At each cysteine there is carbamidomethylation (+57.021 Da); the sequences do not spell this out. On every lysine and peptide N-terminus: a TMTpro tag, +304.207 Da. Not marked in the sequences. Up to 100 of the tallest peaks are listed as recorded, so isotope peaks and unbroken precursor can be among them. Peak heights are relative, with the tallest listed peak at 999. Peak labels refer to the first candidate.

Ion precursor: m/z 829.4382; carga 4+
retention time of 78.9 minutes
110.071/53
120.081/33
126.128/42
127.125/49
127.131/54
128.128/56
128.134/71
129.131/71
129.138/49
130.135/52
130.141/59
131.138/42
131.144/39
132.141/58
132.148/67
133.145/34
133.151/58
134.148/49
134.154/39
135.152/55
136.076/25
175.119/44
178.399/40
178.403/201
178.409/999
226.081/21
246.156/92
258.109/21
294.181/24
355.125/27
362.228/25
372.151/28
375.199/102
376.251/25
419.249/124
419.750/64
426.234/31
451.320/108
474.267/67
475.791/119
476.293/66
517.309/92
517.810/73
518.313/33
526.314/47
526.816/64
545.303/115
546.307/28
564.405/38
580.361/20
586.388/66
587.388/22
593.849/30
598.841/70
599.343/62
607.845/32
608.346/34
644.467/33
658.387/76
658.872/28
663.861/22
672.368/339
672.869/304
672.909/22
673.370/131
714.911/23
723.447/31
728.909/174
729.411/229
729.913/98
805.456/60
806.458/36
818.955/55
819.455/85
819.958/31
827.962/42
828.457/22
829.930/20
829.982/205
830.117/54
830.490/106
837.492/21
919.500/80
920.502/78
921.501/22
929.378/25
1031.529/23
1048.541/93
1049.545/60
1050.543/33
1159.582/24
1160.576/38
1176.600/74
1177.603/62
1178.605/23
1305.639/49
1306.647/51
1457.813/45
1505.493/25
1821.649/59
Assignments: y1 +R (175.119) | y2 +A (246.156) | y3 +E (375.199) | y4 +V (474.267) | y5 +A (545.303) | y6 +L (658.387) | y7 +F (805.456) | y8 +N (919.500) | y9 +E (1048.541) | y10 +Q (1176.600) | y11 +E (1305.639) | b1 +A (376.251) | b3 +PL (586.388) | b4 +H (723.447) | b4 2+ (362.228) | b5 +N (837.492) | b5 2+ (419.249) | b6 2+ +L (475.791) | b7 2+ +T (526.314) | b8 2+ +Y (607.845) | b9 2+ +E (672.368) | b10 2+ +L (728.909) | y10-NH3 (1159.582) | b7-H2O 2+ (517.309) | b8-H2O 2+ (598.841) | b9-NH3 2+ (663.861) | b12-H2O 2+ (818.955) | internal QE (258.109) | internal NQE (372.151) | internal PTLN (426.234) | imm. H (110.071) | imm. F (120.081) | imm. Y (136.076) | tag reporter (126.128) | tag reporter (127.125) | tag reporter (127.131) | tag reporter (128.128) | tag reporter (128.134) | tag reporter (129.131) | tag reporter (129.138) | tag reporter (130.135) | tag reporter (130.141) | tag reporter (131.138) | tag reporter (131.144) | tag reporter (132.141) | tag reporter (132.148) | tag reporter (133.145) | tag reporter (133.151) | tag reporter (134.148) | tag reporter (134.154) | tag reporter (135.152) | b5 2+ iso1 (419.750) | b6 2+ iso1 (476.293) | b7-H2O 2+ iso1 (517.810) | b7-H2O 2+ iso2 (518.313) | y5 iso1 (546.307) | b3 iso1 (587.388) | b8-H2O 2+ iso1 (599.343) | b8 2+ iso1 (608.346) | b9 2+ iso1 (672.869) | b9 2+ iso2 (673.370) | b10 2+ iso1 (729.411) | b10 2+ iso2 (729.913) | y7 iso1 (806.458) | b12-H2O 2+ iso1 (819.455) | b12-H2O 2+ iso2 (819.958) | y8 iso1 (920.502) | y8 iso2 (921.501) | y9 iso1 (1049.545) | y9 iso2 (1050.543) | y10 iso1 (1177.603) | y10 iso2 (1178.605) | y11 iso1 (1306.647)
Possible identities:
  APLHNLTYELPTLNQEQENFLAVEAR 0.99
Modifications: only the fixed ones; Elemental formula: C142[13C]7H233N37[15N]2O46; Mass error: -0.9 ppm; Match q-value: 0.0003; Protein's organism: Homo sapiens; Precursor neutral mass: 3313.724 Da

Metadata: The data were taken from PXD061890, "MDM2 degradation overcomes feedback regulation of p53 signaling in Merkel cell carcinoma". Taxonomy: Homo sapiens. The protease used was trypsin. MS instrument: Orbitrap Fusion Lumos | fragmentation: HCD.